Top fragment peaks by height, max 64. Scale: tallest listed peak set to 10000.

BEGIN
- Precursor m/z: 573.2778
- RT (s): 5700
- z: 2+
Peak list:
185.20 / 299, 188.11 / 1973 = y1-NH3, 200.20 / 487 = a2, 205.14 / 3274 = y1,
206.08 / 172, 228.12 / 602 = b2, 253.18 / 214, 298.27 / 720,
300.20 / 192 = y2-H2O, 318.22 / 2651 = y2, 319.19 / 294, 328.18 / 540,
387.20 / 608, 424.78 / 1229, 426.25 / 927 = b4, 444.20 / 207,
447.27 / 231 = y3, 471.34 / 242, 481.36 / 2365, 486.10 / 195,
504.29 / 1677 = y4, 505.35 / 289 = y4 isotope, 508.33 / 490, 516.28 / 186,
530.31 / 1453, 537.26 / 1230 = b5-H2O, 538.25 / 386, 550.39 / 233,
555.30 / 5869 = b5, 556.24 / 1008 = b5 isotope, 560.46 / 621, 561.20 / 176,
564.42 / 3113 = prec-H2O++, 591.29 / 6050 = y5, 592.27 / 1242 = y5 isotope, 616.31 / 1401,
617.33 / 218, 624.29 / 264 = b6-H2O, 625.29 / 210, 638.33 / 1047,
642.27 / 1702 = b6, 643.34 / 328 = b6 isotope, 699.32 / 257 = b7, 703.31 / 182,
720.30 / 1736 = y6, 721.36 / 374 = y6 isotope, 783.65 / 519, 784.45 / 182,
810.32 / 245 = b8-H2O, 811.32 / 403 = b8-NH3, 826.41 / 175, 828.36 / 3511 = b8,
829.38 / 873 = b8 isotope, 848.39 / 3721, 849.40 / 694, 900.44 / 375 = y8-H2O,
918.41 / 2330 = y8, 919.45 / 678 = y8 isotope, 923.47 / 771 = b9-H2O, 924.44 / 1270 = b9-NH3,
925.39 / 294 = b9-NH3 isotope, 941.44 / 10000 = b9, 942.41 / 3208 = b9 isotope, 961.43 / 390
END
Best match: NLPTESGELW
Match probability: 99%
Modifications: none | Intensity explained: 75% | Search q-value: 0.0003 | Peptide ends: one end was not made by the enzyme

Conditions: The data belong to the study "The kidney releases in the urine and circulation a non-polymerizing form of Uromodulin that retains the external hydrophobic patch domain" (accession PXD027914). The sample analysed here came from Homo sapiens. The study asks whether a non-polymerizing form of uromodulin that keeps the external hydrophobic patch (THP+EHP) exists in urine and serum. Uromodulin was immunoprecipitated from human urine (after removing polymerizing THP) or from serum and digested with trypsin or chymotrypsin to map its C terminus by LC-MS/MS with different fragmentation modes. Conditions of this sample: method: Orbitrap Fusion Lumos, chymotrypsin digest, CID. Digestion was done with chymotrypsin. Fragmentation: CID. Fragment tolerance: 0.5 m/z.